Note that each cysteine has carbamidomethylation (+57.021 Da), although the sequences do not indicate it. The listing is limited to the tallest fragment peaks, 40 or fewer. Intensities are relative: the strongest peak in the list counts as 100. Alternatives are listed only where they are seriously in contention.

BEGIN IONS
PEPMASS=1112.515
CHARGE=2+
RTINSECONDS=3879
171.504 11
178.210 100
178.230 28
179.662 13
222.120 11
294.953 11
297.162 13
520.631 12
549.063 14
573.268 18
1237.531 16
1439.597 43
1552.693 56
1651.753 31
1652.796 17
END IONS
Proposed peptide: EAVCIVLSDDTCSDEK(gg)IR
Certainty: about even
Fragment ions: 1237.531 -> y9; 1439.597 -> y11; 1552.693 -> y12; 1651.753 -> y13; 573.268 -> b5

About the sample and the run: Organism(s): Homo sapiens. Sample conditions: strain: HEK293T; material: cells; genotype: mysterin wild type overexpression; extract: K-ε-GG ubiquitin remnant peptide enrichment. Digestion of the proteins employed trypsin. The instrument in this experiment was Orbitrap Fusion Lumos; ions were fragmented by HCD.